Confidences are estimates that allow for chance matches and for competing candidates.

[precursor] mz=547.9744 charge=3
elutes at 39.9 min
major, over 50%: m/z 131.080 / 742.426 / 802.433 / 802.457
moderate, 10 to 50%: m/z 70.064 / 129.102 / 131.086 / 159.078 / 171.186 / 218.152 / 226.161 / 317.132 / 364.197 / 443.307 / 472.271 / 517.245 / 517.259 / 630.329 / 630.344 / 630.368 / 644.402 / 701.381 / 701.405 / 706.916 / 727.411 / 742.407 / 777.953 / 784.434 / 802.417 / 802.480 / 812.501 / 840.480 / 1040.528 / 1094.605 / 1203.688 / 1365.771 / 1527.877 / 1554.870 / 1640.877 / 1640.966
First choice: SAAMRIPITGSNPKAK - secure
PTMs: none; Formula: C70H124N22O21S; Monoisotopic mass: 1640.9032 Da; Precursor error: -1.1 ppm; Backbone bonds with an ion: 10 of 15; Residues whose order the peaks leave open: M4-R5, G10-N12, P13-K14, A15-K16
Fragment assignments:
Imm-P	70.064
y1-H2O	129.102
a2	131.080
b2	159.078
y2	218.152
b7^2	364.197
y4	443.307
int AMRI	472.271
b5	517.259
b6	630.344
y7	701.405
y13^2	706.916
b7	727.411
y14^2	742.426
y15^2	777.953
y8-H2O	784.434
y8	802.433
b8	840.480
y15	1554.870

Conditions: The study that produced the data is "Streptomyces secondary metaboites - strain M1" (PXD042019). This sample is of Streptomyces globisporus origin. Digestion was done with trypsin. MS used: TripleTOF 5600.